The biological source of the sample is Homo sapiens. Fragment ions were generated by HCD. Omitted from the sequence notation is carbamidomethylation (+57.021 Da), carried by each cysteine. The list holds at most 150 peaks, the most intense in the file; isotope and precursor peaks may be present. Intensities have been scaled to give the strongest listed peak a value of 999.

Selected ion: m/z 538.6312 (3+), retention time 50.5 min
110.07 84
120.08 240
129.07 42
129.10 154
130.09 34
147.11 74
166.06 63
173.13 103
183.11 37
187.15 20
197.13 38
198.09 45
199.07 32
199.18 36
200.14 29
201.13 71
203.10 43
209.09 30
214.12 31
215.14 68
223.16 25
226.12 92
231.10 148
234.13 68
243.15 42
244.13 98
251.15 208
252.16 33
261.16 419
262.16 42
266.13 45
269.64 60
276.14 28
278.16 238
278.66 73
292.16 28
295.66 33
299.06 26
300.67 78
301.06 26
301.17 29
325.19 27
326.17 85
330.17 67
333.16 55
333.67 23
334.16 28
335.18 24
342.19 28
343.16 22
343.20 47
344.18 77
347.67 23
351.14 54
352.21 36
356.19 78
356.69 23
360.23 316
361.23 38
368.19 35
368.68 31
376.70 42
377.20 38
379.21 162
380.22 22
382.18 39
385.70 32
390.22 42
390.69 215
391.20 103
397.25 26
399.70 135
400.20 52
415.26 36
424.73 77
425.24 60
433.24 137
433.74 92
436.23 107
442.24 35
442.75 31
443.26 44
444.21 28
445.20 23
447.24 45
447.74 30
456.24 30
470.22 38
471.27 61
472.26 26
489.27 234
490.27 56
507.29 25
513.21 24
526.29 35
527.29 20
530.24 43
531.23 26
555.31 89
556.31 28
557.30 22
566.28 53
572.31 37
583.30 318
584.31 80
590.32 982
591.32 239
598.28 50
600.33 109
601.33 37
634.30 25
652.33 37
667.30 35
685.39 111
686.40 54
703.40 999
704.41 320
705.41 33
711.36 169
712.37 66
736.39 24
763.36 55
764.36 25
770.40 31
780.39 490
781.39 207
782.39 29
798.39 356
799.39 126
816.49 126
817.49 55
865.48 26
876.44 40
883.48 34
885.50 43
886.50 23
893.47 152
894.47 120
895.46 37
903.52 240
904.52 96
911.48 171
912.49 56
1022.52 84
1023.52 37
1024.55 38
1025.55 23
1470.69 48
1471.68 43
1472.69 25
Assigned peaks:
y1 147.11
y2 261.16
y3 360.23
y4 489.27
y5 590.32
y5++ 295.66
y6 703.40
y6++ 352.21
y7 816.49
y8 903.52
b2 251.15
b3 379.21
b4 436.23
b5 583.30
b5++ 292.16
b6 711.36
b6++ 356.19
b7 798.39
b7++ 399.70
b8 911.48
b8++ 456.24
y1-H2O 129.10
y1-NH3 130.09
y2-H2O 243.15
y2-NH3 244.13
y3-NH3 343.20
y4-H2O 471.27
y5-H2O 572.31
y6-H2O 685.39
y8-H2O 885.50
y8-H2O++ 443.26
y9-H2O++ 507.29
b5-NH3 566.28
b6-NH3++ 347.67
b7-H2O 780.39
b7-H2O++ 390.69
b8-H2O 893.47
b8-H2O++ 447.24
a2 223.16
a5 555.31
a7 770.40
a8 883.48
int. SL-CO 173.13
int. SL-H2O 183.11
int. LT-CO 187.15
int. LT-H2O 197.13
int. SL 201.13
int. TE-CO 203.10
int. VN 214.12
int. LT 215.14
int. TE 231.10
int. HQ 266.13
int. FQ 276.14
int. LTE-H2O 326.17
int. TEV 330.17
int. QGF 333.16
int. EVN 343.16
int. LTE 344.18
int. SLLT 415.26
int. HQGF 470.22
H immonium 110.07
F immonium 120.08
b2 M+1 252.16
y2 M+1 262.16
int. QGF M+1 334.16
b6++ M+1 356.69
y3 M+1 361.23
b3 M+1 380.22
b7-H2O++ M+1 391.20
b7++ M+1 400.20
b8-H2O++ M+1 447.74
y4 M+1 490.27
a5 M+1 556.31
b5 M+1 584.31
y5 M+1 591.32
y6-H2O M+1 686.40
y6 M+1 704.41
y6 M+2 705.41
b6 M+1 712.37
b7-H2O M+1 781.39
b7-H2O M+2 782.39
b7 M+1 799.39
y7 M+1 817.49
y8-H2O M+1 886.50
b8-H2O M+1 894.47
y8 M+1 904.52
b8 M+1 912.49
Call: IHQGFQSLLTEVNK
Est. probability: 99%
Lower-ranked matches: none
Mods: none
Elemental formula: C72H116N20O22
Matched intensity: 78%
Bonds covered: 12 of 13
Protein's organism: Homo sapiens
Neutral mass: 1612.872 Da
Order not shown by the fragments: I1-H2